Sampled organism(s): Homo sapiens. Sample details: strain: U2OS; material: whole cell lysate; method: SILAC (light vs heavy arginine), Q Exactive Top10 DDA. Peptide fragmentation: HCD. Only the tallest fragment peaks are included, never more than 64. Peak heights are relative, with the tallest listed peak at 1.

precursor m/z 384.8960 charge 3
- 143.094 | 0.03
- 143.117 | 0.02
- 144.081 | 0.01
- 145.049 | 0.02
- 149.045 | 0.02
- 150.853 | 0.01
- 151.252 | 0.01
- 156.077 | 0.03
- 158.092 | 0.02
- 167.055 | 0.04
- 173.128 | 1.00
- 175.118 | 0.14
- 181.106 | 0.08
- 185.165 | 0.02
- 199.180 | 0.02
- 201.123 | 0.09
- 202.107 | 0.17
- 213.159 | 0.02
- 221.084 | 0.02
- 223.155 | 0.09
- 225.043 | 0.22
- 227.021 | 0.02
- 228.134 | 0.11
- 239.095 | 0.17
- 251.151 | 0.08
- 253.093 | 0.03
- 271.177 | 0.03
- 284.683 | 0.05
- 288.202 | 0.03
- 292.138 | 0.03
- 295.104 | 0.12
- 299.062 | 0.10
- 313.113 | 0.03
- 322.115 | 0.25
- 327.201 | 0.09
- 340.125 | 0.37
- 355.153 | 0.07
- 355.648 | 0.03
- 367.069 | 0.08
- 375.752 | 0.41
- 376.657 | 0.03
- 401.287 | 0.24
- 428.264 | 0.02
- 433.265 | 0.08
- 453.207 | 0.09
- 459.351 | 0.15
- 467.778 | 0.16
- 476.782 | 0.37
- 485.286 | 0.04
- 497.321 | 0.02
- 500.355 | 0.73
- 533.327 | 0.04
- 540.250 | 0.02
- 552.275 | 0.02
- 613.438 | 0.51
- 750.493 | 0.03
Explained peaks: 175.12 y1 +R; 288.20 y2 +L; 401.29 y3 +L; 500.36 y4 +V; 613.44 y5 +I; 750.49 y6 +H; 375.75 y6²⁺; 433.27 y7²⁺ +D; 476.78 y8²⁺ +S; 533.33 y9²⁺ +L; 201.12 b2 +SL; 158.09 y1-NH3; 271.18 y2-NH3; 467.78 y8-H2O²⁺; 173.13 a2; 185.17 IV-CO internal; 213.16 IV internal; 223.16 HI-CO internal; 251.15 HI internal; 253.09 DH internal; 322.12 SDH-H2O internal; 340.13 SDH internal; 453.21 LSDH internal
Candidates:
  SLSDHIVLLR [0.99]
Modifications: none
Molecular formula: C51H89N15O15
Calculated mass: 1151.6663 Da
Bond coverage: 9 of 9